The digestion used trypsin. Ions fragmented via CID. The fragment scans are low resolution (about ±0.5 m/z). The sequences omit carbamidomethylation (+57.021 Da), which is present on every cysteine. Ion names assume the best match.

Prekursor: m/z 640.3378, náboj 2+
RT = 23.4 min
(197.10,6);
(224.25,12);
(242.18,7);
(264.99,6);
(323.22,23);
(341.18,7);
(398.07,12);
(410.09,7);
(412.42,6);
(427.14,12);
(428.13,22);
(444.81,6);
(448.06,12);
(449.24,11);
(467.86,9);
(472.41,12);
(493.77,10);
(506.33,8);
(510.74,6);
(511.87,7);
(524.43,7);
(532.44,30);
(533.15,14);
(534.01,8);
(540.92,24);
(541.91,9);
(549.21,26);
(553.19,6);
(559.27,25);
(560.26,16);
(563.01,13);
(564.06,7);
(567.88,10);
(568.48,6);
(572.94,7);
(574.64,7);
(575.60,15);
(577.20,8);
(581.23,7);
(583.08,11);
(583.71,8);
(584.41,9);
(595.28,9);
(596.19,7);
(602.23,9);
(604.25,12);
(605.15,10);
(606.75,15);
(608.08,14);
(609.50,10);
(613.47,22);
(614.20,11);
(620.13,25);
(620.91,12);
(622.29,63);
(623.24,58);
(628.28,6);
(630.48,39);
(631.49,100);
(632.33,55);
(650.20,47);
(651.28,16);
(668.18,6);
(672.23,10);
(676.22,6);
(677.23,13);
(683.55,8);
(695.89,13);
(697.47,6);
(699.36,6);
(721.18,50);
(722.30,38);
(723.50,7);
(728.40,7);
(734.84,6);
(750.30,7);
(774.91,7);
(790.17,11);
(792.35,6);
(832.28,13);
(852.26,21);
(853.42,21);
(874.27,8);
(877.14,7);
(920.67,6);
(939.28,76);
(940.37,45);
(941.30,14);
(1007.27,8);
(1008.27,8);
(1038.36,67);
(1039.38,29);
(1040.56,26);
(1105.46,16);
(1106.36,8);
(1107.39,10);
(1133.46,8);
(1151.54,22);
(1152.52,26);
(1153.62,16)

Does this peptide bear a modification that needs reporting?
The answer is no.

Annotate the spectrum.
448.06 y4, 549.21 y5, 650.20 y6, 721.18 y7, 852.26 y8, 939.28 y9, 1038.36 y10, 1151.54 y11, 242.18 b2, 341.18 b3, 428.13 b4, 559.27 b5, 832.28 b8, 1105.46 b11, 1133.46 y11-18, 323.22 b3-18, 410.09 b4-18, 631.49 precursor-18(2+), 651.28 y6 isotope, 940.37 y9 isotope, 1039.38 y10 isotope, 1106.36 b11 isotope

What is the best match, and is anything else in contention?
KLVSMATTSADR
Assignment confidence: near certain, 99%

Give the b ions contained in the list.
b2, b3, b4, b5, b8 and b11.

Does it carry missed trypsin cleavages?
Cleavage did not occur after K1; the total is 1.

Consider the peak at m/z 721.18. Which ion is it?
mz=721.18; ion=y7; description=the last 7 residues (ATTSADR), charge 1+

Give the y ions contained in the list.
y4, y5, y6, y7, y8, y9, y10 and y11.